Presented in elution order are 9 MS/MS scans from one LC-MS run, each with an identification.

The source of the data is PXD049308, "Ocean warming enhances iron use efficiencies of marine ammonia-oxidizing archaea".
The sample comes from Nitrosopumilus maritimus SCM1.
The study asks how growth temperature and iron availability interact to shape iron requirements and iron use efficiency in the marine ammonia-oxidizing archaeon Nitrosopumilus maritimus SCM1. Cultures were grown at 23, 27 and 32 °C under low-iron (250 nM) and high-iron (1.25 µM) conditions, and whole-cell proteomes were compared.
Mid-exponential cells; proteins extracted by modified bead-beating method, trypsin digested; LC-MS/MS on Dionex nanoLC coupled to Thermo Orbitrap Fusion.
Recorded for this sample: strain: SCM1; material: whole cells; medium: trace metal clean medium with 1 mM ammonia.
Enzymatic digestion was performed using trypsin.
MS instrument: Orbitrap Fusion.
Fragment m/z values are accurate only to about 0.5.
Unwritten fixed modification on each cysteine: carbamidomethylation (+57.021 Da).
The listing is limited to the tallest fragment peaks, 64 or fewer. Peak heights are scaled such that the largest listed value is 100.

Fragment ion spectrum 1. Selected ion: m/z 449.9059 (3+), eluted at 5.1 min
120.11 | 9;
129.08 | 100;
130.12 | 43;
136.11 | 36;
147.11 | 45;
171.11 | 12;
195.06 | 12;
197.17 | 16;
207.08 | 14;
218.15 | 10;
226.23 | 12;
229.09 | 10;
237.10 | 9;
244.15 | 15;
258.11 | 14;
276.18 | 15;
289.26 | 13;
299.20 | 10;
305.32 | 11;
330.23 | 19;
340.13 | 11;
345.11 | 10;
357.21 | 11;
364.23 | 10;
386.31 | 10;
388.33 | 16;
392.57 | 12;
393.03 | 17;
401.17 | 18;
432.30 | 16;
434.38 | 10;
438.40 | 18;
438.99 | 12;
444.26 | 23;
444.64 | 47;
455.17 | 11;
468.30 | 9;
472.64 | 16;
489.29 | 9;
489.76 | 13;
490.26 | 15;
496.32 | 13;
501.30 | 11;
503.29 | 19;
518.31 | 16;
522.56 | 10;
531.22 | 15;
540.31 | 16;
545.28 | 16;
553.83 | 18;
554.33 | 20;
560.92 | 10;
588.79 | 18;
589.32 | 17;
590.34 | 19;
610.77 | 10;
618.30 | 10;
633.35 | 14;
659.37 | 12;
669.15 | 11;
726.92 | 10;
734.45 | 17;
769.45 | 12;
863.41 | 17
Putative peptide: KIDKETDEIEK
ID confidence: very strong
Monoisotopic mass: 1346.6929 Da | Backbone bonds with an ion: 8 of 10 | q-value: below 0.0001 | Protein: Uncharacterized protein (Nmar_1009, A9A3H3) | Position in protein: 249-259
Fragment matches: 147.11 [y1] | 276.18 [y2] | 518.31 [y4] | 633.35 [y5] | 734.45 [y6] | 863.41 [y7] | 432.30 [y7(2+)] | 496.32 [y8(2+)] | 553.83 [y9(2+)] | 357.21 [b3] | 129.08 [y1-H2O] | 258.11 [y2-H2O] | 501.30 [y4-NH3] | 468.30 [b4-NH3] | 444.26 [prec-H2O(3+)]

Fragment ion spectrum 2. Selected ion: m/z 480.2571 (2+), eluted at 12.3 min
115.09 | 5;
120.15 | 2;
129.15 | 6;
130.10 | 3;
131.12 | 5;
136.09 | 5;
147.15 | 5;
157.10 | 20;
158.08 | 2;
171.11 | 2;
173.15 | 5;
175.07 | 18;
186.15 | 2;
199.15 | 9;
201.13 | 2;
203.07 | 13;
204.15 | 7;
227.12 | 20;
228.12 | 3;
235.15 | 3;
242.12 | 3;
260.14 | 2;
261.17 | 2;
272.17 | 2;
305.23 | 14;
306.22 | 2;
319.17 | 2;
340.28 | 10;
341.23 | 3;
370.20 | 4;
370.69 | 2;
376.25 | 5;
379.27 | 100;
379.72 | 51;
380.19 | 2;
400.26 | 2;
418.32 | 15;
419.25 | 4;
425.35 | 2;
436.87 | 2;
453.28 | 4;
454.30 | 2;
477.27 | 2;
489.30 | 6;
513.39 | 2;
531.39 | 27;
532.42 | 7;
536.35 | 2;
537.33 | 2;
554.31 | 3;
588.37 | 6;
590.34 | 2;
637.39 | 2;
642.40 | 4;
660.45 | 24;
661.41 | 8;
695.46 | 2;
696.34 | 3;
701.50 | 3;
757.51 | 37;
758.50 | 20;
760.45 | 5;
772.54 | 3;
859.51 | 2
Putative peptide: SDPEILTGK
ID confidence: very strong
Monoisotopic mass: 958.4971 Da | Backbone bonds with an ion: 7 of 8 | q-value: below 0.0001 | Protein: K(+)-insensitive pyrophosphate-energized proton pump (hppA, A9A1E8) | Position in protein: 540-548
Fragment matches: 147.15 [y1] | 204.15 [y2] | 305.23 [y3] | 418.32 [y4] | 531.39 [y5] | 660.45 [y6] | 757.51 [y7] | 379.27 [y7(2+)] | 203.07 [b2] | 129.15 [y1-H2O] | 400.26 [y4-H2O] | 513.39 [y5-H2O] | 642.40 [y6-H2O] | 637.39 [b6-H2O] | 175.07 [a2] | 272.17 [a3] | 419.25 [y4 iso1] | 532.42 [y5 iso1] | 661.41 [y6 iso1] | 758.50 [y7 iso1]

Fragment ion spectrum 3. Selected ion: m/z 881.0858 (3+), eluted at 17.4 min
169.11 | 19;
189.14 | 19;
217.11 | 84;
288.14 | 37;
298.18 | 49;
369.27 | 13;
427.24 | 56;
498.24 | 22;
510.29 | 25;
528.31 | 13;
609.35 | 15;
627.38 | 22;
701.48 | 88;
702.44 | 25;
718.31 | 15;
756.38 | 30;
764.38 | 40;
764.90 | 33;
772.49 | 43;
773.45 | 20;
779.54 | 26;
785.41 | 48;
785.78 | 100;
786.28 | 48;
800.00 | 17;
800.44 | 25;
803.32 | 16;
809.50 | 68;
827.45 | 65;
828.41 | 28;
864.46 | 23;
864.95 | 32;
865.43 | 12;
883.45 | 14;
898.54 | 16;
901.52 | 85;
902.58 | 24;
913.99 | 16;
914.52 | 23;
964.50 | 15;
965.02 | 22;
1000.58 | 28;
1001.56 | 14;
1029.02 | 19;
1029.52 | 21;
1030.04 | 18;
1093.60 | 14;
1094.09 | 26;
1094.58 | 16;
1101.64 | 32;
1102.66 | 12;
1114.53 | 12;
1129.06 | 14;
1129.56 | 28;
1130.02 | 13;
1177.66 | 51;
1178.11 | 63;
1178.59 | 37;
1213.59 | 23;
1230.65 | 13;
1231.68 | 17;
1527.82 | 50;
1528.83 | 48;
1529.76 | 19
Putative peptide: SEAPAEETVEAPAEETVEAPAEEKK
ID confidence: very strong
Monoisotopic mass: 2640.2290 Da | Backbone bonds with an ion: 16 of 24 | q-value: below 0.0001 | Protein: Small ribosomal subunit protein uS4 (rps4, A9A436) | Position in protein: 169-193
Fragment matches: 701.48 [y6] | 772.49 [y7] | 901.52 [y8] | 1000.58 [y9] | 1101.64 [y10] | 1230.65 [y11] | 1527.82 [y14] | 764.38 [y14(2+)] | 510.29 [y14(3+)] | 800.00 [y15(2+)] | 864.46 [y16(2+)] | 913.99 [y17(2+)] | 964.50 [y18(2+)] | 1029.02 [y19(2+)] | 1093.60 [y20(2+)] | 1129.06 [y21(2+)] | 1177.66 [y22(2+)] | 785.78 [y22(3+)] | 809.50 [y23(3+)] | 217.11 [b2] | 288.14 [b3] | 1114.53 [b11] | 883.45 [y8-H2O] | 189.14 [a2] | 702.44 [y6 iso1] | 773.45 [y7 iso1] | 902.58 [y8 iso1] | 1001.56 [y9 iso1] | 1102.66 [y10 iso1] | 1528.83 [y14 iso1]

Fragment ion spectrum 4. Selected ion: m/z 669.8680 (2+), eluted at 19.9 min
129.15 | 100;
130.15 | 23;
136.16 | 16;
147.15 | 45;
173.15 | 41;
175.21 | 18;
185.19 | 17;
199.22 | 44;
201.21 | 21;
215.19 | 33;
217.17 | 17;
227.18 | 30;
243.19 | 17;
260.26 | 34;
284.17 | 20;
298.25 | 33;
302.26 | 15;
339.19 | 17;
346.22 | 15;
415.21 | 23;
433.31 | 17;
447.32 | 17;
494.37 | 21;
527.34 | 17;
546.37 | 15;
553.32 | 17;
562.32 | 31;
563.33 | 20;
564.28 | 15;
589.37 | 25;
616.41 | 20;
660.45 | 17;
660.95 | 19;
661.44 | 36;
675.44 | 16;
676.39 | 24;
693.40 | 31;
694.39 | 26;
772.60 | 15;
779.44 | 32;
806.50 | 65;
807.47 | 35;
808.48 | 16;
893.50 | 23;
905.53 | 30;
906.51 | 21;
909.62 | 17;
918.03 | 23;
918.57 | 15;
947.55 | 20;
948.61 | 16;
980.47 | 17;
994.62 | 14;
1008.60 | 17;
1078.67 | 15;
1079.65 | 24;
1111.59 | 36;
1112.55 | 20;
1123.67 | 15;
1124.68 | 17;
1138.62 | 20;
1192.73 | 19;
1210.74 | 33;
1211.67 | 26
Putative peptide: KSETSFISQAIK
ID confidence: very strong
Monoisotopic mass: 1337.7191 Da | Backbone bonds with an ion: 9 of 11 | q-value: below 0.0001 | Protein: Probable translation initiation factor IF-2 (infB, A9A2Z7) | Position in protein: 141-152
Fragment matches: 147.15 [y1] | 260.26 [y2] | 546.37 [y5] | 806.50 [y7] | 893.50 [y8] | 447.32 [y8(2+)] | 994.62 [y9] | 1123.67 [y10] | 562.32 [y10(2+)] | 1210.74 [y11] | 1008.60 [b9] | 1079.65 [b10] | 1192.73 [b11] | 129.15 [y1-H2O] | 243.19 [y2-NH3] | 199.22 [b2-NH3] | 660.95 [prec-H2O(2+)] | 807.47 [y7 iso1] | 1211.67 [y11 iso1]

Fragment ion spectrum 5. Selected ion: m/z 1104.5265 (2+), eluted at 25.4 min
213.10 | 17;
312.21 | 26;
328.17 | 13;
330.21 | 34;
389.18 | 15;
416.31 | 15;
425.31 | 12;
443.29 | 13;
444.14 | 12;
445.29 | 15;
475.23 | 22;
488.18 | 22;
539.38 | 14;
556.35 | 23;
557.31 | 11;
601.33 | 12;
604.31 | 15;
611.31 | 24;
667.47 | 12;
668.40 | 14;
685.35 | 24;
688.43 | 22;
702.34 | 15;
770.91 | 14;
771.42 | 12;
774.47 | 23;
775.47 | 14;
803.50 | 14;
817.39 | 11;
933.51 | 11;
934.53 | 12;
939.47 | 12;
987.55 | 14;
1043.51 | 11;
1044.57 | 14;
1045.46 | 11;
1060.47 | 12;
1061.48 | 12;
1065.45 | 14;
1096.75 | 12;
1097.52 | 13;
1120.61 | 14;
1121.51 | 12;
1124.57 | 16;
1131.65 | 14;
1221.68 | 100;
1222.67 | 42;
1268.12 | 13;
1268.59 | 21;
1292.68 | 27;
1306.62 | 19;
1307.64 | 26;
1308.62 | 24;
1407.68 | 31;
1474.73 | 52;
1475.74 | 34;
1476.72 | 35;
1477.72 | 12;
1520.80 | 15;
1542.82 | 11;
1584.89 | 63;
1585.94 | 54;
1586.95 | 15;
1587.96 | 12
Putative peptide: DTDGVLSLDAPPEETHDGAIR
ID confidence: very strong
Monoisotopic mass: 2207.0342 Da | Backbone bonds with an ion: 10 of 20 | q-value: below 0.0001 | Protein: Methionine synthase (Nmar_1267, A9A1I4) | Position in protein: 353-373
Fragment matches: 416.31 [y4] | 668.40 [y6] | 1124.57 [y10] | 1221.68 [y11] | 611.31 [y11(2+)] | 1292.68 [y12] | 1407.68 [y13] | 1520.80 [y14] | 389.18 [b4] | 488.18 [b5] | 601.33 [b6] | 688.43 [b7] | 987.55 [b10] | 1222.67 [y11 iso1]

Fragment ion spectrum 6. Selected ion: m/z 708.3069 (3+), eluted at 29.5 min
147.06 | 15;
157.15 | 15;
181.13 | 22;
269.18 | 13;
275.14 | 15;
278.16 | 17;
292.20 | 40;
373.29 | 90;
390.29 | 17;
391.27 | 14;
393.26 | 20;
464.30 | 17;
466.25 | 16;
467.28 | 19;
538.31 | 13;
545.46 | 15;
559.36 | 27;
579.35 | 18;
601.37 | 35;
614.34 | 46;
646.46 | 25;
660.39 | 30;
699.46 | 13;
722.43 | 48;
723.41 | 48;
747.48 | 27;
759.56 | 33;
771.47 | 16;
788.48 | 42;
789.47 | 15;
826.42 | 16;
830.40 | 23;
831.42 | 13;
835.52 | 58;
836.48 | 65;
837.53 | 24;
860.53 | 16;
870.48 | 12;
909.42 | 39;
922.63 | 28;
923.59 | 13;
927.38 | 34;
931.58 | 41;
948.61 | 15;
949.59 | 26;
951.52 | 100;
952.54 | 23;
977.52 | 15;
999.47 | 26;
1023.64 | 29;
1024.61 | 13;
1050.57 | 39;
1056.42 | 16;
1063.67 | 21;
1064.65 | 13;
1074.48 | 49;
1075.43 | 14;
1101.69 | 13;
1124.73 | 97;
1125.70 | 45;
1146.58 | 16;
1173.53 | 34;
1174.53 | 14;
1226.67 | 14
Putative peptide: KYDNFSDEFFDNPDQNK
ID confidence: very strong
Monoisotopic mass: 2121.8916 Da | Backbone bonds with an ion: 7 of 16 | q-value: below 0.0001 | Protein: Sulfatase (Nmar_0156, A9A1T3) | Position in protein: 160-176
Fragment matches: 147.06 [y1] | 601.37 [y5] | 830.40 [y7] | 977.52 [y8] | 1124.73 [y9] | 292.20 [b2] | 870.48 [b7] | 999.47 [b8] | 1146.58 [b9] | 275.14 [b2-NH3] | 390.29 [b3-NH3] | 831.42 [y7 iso1] | 1125.70 [y9 iso1]

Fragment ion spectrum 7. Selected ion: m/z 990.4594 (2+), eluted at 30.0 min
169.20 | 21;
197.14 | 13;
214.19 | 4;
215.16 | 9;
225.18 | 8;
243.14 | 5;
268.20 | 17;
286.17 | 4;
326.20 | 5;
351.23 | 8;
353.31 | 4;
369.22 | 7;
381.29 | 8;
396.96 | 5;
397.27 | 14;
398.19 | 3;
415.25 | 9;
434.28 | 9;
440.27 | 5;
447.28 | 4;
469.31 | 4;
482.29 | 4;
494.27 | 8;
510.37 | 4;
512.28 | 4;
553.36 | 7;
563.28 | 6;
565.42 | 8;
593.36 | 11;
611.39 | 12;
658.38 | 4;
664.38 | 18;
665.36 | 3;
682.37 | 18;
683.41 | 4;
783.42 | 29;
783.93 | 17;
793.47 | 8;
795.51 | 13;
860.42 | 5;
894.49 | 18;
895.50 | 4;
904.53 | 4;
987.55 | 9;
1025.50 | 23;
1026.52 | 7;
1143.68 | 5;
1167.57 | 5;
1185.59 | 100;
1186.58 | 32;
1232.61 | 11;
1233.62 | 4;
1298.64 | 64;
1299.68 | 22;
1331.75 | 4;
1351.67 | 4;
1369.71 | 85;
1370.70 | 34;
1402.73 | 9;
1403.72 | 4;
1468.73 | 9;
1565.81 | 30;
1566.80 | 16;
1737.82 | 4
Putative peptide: ELGDPVAICMTETESATR
ID confidence: very strong
Monoisotopic mass: 1978.8976 Da | Backbone bonds with an ion: 11 of 17 | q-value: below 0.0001 | Protein: Regulatory protein ArsR (Nmar_1628, A9A646) | Position in protein: 587-604
Fragment matches: 434.28 [y4] | 563.28 [y5] | 793.47 [y7] | 894.49 [y8] | 1025.50 [y9] | 1185.59 [y10] | 1298.64 [y11] | 1369.71 [y12] | 1468.73 [y13] | 1565.81 [y14] | 783.42 [y14(2+)] | 1737.82 [y16] | 243.14 [b2] | 415.25 [b4] | 512.28 [b5] | 611.39 [b6] | 682.37 [b7] | 795.51 [b8] | 1167.57 [y10-H2O] | 1351.67 [y12-H2O] | 860.42 [y16-H2O(2+)] | 225.18 [b2-H2O] | 397.27 [b4-H2O] | 494.27 [b5-H2O] | 593.36 [b6-H2O] | 215.16 [a2] | 664.38 [y6 or b7-H2O] | 683.41 [b7 iso1] | 895.50 [y8 iso1] | 1026.52 [y9 iso1] | 1186.58 [y10 iso1] | 1299.68 [y11 iso1] | 1370.70 [y12 iso1] | 1566.80 [y14 iso1]

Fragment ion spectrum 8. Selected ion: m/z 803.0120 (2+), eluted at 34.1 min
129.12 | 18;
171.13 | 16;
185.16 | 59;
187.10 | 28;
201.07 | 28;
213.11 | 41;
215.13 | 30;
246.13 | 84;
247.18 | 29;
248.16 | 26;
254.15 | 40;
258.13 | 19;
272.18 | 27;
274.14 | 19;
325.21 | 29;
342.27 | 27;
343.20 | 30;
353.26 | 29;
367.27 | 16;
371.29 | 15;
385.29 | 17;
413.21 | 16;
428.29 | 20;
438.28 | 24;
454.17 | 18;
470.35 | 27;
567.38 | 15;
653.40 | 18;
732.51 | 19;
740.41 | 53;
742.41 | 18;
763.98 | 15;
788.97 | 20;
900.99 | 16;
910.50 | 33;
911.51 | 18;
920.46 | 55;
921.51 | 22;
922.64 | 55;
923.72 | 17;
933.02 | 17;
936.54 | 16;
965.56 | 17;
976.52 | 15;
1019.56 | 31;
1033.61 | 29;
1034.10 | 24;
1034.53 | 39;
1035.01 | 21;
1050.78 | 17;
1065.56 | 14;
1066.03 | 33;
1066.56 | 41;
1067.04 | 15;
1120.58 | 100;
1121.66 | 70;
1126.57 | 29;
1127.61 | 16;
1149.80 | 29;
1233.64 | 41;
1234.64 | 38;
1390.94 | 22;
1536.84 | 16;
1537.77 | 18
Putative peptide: TLAGIVQPNLKPLLK
ID confidence: strong
Monoisotopic mass: 1604.0025 Da | Backbone bonds with an ion: 7 of 14 | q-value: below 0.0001 | Protein: Roadblock/LAMTOR2 domain-containing protein (Nmar_0852, A9A1B3) | Position in protein: 42-56
Fragment matches: 470.35 [y4] | 413.21 [y7(2+)] | 922.64 [y8] | 1050.78 [y9] | 1149.80 [y10] | 1390.94 [y13] | 215.13 [b2] | 343.20 [b4] | 129.12 [y1-H2O] | 1033.61 [y9-NH3] | 325.21 [b4-H2O] | 438.28 [b5-H2O] | 187.10 [a2] | 258.13 [a3] | 428.29 [a5] | 923.72 [y8 iso1]

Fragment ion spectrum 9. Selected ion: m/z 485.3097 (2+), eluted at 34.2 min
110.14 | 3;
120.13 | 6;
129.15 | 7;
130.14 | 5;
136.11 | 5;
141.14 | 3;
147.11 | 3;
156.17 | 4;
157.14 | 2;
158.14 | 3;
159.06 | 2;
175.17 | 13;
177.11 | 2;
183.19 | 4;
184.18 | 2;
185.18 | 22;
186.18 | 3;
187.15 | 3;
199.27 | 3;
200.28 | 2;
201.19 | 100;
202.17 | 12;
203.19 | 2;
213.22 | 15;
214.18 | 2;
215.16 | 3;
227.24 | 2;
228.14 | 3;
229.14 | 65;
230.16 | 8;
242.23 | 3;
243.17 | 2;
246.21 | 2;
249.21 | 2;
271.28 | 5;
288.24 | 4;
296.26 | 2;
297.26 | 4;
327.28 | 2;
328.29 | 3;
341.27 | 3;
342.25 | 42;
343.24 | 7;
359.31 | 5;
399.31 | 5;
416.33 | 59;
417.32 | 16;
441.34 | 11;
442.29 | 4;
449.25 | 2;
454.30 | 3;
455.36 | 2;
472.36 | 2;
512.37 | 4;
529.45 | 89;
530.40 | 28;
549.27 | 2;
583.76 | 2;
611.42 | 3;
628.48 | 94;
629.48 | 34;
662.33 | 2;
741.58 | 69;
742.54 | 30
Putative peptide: DIIVLGAIR
ID confidence: very strong
Monoisotopic mass: 968.6019 Da | Backbone bonds with an ion: 7 of 8 | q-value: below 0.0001 | Protein: HTH hxlR-type domain-containing protein (Nmar_0983, A9A3E7) | Position in protein: 7-15
Fragment matches: 175.17 [y1] | 288.24 [y2] | 359.31 [y3] | 416.33 [y4] | 529.45 [y5] | 628.48 [y6] | 741.58 [y7] | 229.14 [b2] | 342.25 [b3] | 441.34 [b4] | 158.14 [y1-NH3] | 271.28 [y2-NH3] | 341.27 [y3-H2O] | 399.31 [y4-NH3] | 512.37 [y5-NH3] | 201.19 [a2] | 417.32 [y4 iso1] | 442.29 [b4 iso1] | 530.40 [y5 iso1] | 629.48 [y6 iso1] | 742.54 [y7 iso1]